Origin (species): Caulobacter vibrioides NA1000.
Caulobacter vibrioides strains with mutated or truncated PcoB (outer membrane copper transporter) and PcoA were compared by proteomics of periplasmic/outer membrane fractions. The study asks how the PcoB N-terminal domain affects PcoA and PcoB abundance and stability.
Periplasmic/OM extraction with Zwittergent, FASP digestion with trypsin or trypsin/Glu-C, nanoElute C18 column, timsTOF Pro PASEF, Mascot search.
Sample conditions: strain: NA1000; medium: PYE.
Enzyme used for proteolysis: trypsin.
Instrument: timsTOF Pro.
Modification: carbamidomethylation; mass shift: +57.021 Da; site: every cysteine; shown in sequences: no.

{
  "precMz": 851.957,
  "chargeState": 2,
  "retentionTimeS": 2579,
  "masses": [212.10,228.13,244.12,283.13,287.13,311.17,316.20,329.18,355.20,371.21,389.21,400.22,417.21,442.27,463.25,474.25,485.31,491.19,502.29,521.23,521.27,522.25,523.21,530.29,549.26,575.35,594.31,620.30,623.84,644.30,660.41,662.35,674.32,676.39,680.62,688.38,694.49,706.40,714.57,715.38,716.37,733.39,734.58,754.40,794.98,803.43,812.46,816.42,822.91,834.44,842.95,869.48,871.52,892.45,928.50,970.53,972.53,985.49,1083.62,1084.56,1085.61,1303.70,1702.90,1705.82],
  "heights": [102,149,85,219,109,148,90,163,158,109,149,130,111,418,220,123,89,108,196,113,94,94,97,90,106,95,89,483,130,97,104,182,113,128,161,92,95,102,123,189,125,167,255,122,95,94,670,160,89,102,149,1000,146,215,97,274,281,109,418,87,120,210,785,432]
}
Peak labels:
ion	m/z
y9	869.48
y8	812.46
b7	620.30
y11	1083.62
y10	970.53
y13	1303.70
y4	502.29
b8-18	715.38
b8	733.39
b4	329.18
b9-18	816.42
y3	389.21
prec-18(2+)	842.95
b5	400.22
y12(2+)	623.84
y3-18	371.21
b9	834.44
Top hit: ASAVAGYLTGPGGVLVDR [very strong, 99%]
Mods: none
Calculated mass: 1701.9050 Da
Bonds covered: 9 of 17
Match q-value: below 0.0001
Source protein: Outer membrane protein (CCNA_00201, A0A0H3C5D4)
Residues: 174-191
Species: Caulobacter vibrioides
Measured neutral mass: 1701.899 Da